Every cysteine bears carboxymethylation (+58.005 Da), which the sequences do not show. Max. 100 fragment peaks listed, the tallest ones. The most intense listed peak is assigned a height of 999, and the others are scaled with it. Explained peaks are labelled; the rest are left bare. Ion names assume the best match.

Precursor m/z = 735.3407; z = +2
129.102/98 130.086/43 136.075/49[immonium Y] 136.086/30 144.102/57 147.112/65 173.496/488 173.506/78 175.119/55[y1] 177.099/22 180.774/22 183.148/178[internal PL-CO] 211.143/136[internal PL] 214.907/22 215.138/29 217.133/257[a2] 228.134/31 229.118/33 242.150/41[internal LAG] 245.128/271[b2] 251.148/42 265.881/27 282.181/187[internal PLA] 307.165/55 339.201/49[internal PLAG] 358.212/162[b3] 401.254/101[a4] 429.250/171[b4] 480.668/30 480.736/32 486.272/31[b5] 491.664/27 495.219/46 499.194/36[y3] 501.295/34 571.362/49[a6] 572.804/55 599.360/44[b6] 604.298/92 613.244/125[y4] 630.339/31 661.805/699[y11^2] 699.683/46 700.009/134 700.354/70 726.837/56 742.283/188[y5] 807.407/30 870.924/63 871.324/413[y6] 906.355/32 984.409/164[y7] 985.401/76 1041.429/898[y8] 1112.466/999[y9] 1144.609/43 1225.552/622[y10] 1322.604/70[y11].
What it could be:
#1 FPLAGLEENYCR (prob. 99%)
Formula: C65H96N16O21S
Calculated monoisotopic mass: 1468.6657 Da
Mass error: +0.8 ppm
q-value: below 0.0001
Precursor neutral mass: 1468.667 Da

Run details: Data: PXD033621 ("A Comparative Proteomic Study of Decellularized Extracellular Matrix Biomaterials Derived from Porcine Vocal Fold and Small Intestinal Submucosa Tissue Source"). Organism: Sus scrofa. Sample conditions: material: vocal fold; treatment: decellularized. The peptides result from digestion with trypsin. Spectrometer: Orbitrap Fusion.